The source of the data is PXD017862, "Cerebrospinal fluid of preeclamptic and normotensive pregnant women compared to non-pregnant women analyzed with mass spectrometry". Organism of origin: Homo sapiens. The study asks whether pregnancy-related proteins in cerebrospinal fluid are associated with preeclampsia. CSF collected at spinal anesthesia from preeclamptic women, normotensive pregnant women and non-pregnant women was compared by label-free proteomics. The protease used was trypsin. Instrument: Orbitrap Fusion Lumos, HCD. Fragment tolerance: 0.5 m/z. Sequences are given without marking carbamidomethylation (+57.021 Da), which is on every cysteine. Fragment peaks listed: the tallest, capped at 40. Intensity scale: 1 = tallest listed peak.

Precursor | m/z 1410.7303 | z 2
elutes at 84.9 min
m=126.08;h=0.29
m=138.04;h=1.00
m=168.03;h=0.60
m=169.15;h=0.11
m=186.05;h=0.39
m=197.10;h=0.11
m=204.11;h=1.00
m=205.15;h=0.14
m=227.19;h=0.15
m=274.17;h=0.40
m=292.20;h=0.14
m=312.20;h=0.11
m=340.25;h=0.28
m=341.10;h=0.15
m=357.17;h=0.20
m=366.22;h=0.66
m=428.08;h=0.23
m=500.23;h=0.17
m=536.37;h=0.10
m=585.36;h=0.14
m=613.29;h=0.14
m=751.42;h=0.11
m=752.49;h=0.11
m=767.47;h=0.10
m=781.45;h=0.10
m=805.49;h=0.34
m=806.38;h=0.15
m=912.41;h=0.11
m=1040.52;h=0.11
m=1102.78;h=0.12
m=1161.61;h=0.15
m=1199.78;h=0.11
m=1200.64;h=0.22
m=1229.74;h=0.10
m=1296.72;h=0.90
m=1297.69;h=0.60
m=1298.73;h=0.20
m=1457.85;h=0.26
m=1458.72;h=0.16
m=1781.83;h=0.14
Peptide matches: none found
Precursor neutral mass: 2819.446 Da